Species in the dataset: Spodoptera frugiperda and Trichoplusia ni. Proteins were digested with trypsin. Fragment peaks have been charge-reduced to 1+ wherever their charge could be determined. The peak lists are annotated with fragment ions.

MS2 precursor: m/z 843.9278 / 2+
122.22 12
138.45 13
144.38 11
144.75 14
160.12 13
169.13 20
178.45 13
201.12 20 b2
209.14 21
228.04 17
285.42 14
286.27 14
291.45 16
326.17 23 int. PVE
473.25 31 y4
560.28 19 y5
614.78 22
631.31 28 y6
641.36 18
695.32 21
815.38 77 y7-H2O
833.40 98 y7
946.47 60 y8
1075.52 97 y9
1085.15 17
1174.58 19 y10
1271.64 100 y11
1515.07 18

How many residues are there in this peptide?
It contains 15 residues.

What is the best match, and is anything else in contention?
VTTNPVELW(+15.99)ASPNSR - 90%

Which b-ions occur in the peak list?
b2.

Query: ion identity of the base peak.
That's y11 at m/z 1271.64, in other words the last 11 residues (PVELWASPNSR), charge 1+.